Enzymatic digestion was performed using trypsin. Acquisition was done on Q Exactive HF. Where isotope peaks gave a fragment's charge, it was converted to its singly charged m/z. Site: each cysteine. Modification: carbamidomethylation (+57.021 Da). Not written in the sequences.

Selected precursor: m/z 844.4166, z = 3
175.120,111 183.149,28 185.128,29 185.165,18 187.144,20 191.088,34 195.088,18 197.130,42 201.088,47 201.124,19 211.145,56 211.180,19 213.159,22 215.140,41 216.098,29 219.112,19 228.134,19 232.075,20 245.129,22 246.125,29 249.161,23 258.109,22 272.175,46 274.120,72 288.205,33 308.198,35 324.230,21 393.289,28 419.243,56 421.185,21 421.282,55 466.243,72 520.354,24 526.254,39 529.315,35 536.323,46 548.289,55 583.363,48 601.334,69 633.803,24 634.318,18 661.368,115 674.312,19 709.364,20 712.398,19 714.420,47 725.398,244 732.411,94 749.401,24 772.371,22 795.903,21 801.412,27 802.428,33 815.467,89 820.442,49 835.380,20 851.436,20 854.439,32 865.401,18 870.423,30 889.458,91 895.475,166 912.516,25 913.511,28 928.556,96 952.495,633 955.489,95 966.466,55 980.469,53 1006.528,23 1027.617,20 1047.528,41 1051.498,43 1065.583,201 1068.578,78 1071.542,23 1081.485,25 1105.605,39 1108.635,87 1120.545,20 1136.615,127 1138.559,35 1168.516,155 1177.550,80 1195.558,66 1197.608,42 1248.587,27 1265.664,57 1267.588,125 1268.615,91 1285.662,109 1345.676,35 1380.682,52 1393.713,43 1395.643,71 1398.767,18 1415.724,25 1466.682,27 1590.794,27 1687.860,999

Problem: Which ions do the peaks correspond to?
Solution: 175.120 is y1 +R; 288.205 is y2 +I; 419.243 is y3 +M; 548.289 is y4 +E; 661.368 is y5 +I; 732.411 is y6 +A; 895.475 is y7 +Y; 952.495 is y8 +G; 1065.583 is y9 +I; 1136.615 is y10 +A; 1265.664 is y11 +E; 1393.713 is y13 +GA; 228.134 is b3 +AGV; 466.243 is b5 +HT; 749.401 is b8 +PVS; 820.442 is b9 +A; 980.469 is b10 +C; 1051.498 is b11 +A; 526.254 is b11 2+; 1195.558 is b13 +SG; 633.803 is b14 2+ +A; 1395.643 is b15 +E; 1466.682 is b16 +A; 802.428 is b9-H2O; 1177.550 is b13-H2O; 1248.587 is b14-H2O; 216.098 is int ASG; 258.109 is int GAE

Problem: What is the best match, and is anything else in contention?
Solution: AGVHTPVSACASGAEAIGYAIEMIR
Chance of being right: 99%

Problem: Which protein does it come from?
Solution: 3-oxoacyl-[acyl-carrier-protein] synthase 2 (fabF5, A0ABY3Z8A9), residues 161 to 185.